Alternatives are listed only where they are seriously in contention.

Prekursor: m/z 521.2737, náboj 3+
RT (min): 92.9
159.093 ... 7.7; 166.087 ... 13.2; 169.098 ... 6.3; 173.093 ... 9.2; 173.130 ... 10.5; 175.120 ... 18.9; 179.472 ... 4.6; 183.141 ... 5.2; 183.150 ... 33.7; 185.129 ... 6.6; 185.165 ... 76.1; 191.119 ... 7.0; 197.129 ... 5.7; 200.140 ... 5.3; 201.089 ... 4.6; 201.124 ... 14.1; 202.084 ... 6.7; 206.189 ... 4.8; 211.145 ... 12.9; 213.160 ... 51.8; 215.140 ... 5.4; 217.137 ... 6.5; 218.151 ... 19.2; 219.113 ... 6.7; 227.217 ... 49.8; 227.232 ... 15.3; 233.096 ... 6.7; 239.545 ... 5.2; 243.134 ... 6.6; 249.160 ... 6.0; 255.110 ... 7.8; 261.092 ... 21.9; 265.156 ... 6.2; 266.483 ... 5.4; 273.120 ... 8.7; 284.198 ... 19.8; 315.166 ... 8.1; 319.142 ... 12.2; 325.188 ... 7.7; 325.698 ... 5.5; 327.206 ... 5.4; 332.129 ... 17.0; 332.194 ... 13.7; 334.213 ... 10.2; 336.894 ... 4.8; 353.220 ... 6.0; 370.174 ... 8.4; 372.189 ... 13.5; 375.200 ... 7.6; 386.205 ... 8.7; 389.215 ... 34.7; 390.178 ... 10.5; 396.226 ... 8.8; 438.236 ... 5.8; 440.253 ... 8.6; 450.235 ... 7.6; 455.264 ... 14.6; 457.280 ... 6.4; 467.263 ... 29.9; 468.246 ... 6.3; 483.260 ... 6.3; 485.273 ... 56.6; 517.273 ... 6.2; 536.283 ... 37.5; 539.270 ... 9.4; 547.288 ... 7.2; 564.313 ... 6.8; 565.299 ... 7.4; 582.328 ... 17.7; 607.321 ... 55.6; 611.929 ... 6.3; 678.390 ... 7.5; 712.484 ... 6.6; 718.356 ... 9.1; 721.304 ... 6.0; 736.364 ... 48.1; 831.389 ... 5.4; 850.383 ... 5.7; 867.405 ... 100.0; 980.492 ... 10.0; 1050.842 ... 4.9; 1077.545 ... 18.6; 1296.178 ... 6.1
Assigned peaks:
* 218.151 = y2
* 332.194 = y3
* 389.215 = y4
* 536.283 = y5
* 607.321 = y6
* 736.364 = y7
* 867.405 = y8
* 980.492 = y9
* 1077.545 = y10
* 539.270 = y10^2+
* 213.160 = b2
* 284.198 = b3
* 485.273 = b5
* 582.328 = b6
* 200.140 = y2-18
* 201.124 = y2-17
* 315.166 = y3-17
* 372.189 = y4-17
* 718.356 = y7-18
* 850.383 = y8-17
* 353.220 = b4-18
* 467.263 = b5-18
* 468.246 = b5-17
* 564.313 = b6-18
* 565.299 = b6-17
* 678.390 = b7-17
* 185.165 = a2
* 457.280 = a5
* 173.093 = internal EA-28
* 183.150 = internal PI-28
* 185.129 = internal LA
* 191.119 = internal AF-28
* 201.089 = internal EA
* 202.084 = internal SN
* 211.145 = internal PI
* 219.113 = internal AF
* 233.096 = internal ME-28
* 255.110 = internal ASN-18
* 261.092 = internal ME
* 273.120 = internal ASN
* 319.142 = internal FGN
* 325.188 = internal NPI
* 332.129 = internal MEA
* 370.174 = internal ASNP
* 386.205 = internal LASN
* 390.178 = internal AFGN
Top hit: VLASNPIMEAFGNAK
Assignment confidence: very strong, 99%
Other possibilities: none in contention
Chemical formula: C69H112N18O21S
Theoretical neutral mass: 1560.7970 Da
Intensity explained: 74%
Source protein: Unconventional myosin-Va isoform X2 (myo5ab, A0A8M3API9)
Precursor neutral mass: 1560.799 Da
Order not shown by the fragments: V1-L2, S4-N5, A14-K15

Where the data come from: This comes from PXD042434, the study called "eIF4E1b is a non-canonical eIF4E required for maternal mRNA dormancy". Species of origin: Danio rerio. Protease used: trypsin. Fragmentation method: HCD.